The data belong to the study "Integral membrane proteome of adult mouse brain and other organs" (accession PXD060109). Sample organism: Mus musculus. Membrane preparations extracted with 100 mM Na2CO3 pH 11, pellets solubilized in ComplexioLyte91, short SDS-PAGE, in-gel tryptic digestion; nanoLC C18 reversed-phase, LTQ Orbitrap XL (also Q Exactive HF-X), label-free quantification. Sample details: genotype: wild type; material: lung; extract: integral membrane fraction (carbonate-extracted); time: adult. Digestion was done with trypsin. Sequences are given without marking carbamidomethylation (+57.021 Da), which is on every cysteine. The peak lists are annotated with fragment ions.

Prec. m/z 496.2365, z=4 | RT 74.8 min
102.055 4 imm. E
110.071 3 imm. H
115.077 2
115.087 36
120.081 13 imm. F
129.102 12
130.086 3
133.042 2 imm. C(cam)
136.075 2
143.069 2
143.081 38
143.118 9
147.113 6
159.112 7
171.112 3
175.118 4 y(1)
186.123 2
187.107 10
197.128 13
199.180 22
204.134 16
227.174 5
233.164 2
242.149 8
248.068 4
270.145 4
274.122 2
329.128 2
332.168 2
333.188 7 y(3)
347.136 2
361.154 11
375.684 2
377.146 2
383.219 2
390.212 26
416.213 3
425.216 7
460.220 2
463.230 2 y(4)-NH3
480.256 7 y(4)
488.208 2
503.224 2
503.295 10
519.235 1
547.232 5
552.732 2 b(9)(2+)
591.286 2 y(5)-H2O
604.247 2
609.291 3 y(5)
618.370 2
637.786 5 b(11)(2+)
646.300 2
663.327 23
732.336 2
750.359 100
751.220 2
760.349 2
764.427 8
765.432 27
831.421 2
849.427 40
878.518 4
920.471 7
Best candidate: KFM[+15.9949]ADCPHTIGVEFGTR (prob. 0.90)
Modifications: oxidation on M3
Bond coverage: 6 of 16
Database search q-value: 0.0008
Protein: Ras-related protein Rab-14 (Rab14, Q91V41)
Residues: 35-51
Neutral mass: 1980.917 Da
Order not fixed by the main ion series: K1-T9, I10-G11, G15-T16